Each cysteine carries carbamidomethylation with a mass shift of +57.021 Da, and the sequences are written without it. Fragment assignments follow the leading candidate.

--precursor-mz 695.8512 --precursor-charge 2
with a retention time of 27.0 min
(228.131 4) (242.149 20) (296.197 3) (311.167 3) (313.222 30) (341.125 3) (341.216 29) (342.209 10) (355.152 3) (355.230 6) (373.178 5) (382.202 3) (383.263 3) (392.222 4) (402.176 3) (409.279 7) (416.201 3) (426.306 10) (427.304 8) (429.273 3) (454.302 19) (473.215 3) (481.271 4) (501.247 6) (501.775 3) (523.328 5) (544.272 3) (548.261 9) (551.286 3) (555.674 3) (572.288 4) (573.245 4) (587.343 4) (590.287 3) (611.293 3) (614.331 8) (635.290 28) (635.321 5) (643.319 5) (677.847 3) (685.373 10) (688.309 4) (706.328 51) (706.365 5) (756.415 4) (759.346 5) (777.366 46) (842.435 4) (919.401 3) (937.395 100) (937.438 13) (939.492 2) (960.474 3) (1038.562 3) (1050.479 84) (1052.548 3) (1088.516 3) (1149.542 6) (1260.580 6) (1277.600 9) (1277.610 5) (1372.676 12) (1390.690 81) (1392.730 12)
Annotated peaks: 548.261 is y4+; 635.290 is y5+; 706.328 is y6+; 777.366 is y7+; 937.395 is y8+; 1050.479 is y9+; 1149.542 is y10+; 1277.610 is y12+; 242.149 is b3+; 341.216 is b4+; 454.302 is b5+; 614.331 is b6+; 685.373 is b7+; 756.415 is b8+; 1088.516 is b11+; 688.309 is y6-H2O+; 759.346 is y7-H2O+; 1260.580 is y12-NH3+; 313.222 is a4+; 426.306 is a5+; 1390.690 is precursor+
Ranked matches: {"IGAVICAASNMQR": "high, 99%"}
Mods: only the fixed ones; Calculated monoisotopic mass: 1389.6857 Da; Share of listed intensity explained: 74%; Bond coverage: 9 of 12; Protein: 3-oxoacyl-(Acyl-carrier-protein) synthase III (CCNA_01509, A0A0H3C9K7); Residues: 118-130; Species: Caulobacter vibrioides; Termini: one end was not made by the enzyme; Order not shown by the fragments: G2-A3, N10-M11, Q12-R13

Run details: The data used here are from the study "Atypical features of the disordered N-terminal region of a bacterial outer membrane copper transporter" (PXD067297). The sample comes from Caulobacter vibrioides NA1000. Experimental condition: strain: NA1000; medium: PYE. Enzyme: trypsin. Acquisition was done on timsTOF Pro.